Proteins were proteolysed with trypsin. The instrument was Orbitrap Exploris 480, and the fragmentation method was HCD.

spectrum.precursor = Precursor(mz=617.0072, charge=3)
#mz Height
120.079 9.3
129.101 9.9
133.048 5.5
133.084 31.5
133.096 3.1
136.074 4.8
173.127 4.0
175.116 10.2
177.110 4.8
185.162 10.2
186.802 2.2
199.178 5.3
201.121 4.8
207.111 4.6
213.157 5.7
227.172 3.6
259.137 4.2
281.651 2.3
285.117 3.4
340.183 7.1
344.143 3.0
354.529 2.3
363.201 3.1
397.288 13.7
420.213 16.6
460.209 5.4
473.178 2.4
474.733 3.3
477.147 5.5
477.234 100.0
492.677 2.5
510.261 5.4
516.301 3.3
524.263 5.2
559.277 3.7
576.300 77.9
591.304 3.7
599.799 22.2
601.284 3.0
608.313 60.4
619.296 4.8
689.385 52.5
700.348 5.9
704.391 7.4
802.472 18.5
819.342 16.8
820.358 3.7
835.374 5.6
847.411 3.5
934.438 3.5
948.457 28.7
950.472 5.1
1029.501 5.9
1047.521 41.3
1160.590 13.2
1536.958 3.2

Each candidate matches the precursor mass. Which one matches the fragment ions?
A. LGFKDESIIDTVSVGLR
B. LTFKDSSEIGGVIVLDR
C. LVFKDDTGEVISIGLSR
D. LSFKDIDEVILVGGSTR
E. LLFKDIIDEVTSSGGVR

Choose D, LSFKDIDEVILVGGSTR.

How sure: very high
Fragment matches: 477.234: y5; 576.300: y6; 689.385: y7; 1047.521: b9; 948.457: b8; 802.472: y8; 420.213: y4; 1160.590: b10; 175.116: y1; 185.162: int VI-CO; 120.079: immonium F; 704.391: b6; 1029.501: b9-H2O; 213.157: int VI; 460.209: y5-NH3; 199.178: int IL-CO; 524.263: b9++; 201.121: b2; 259.137: y2-NH3; 173.127: a2; 559.277: y6-NH3; 591.304: b5; 227.172: int IL; 474.733: b8++; 363.201: y3; 344.143: int DID; 473.178: int DIDE